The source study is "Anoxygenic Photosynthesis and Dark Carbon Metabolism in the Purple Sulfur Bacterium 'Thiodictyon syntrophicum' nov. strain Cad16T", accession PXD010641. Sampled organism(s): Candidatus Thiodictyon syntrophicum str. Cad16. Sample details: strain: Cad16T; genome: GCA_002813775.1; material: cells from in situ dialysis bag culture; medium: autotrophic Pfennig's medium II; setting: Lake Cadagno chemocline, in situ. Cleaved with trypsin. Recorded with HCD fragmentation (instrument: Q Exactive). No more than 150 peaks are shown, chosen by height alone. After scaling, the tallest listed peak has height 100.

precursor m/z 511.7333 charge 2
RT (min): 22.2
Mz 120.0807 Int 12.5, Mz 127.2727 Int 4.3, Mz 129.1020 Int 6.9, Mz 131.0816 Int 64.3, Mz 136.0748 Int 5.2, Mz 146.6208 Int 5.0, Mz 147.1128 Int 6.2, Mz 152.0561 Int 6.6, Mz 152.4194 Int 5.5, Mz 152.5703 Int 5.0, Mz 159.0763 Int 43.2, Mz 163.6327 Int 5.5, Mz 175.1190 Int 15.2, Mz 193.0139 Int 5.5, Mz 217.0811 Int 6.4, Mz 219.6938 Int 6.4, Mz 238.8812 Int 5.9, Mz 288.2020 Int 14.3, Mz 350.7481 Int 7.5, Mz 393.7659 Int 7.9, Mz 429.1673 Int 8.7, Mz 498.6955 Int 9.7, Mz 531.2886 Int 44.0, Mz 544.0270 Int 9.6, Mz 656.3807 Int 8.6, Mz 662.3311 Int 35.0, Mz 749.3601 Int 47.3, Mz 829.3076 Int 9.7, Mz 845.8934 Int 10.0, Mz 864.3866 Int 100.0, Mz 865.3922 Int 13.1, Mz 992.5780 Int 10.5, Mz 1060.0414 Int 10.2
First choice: SADSMNELR
Conf.: 99%
PTMs: none; Formula: C39H67N13O17S; Monoisotopic mass: 1021.4499 Da; Error: +2.1 ppm; Explained intensity: 68%; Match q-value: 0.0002; Protein match: Type IV pili twitching motility protein PilT (THSYN_02450, A0A2K8U326); Position in protein: 344-352; Species: Candidatus Thiodictyon
Labelled peaks: a2 = 131.0816, b2 = 159.0763, y1 = 175.1190, y2 = 288.2020, y4 = 531.2886, y5 = 662.3311, y6 = 749.3601, y7 = 864.3866, y7 M+1 = 865.3922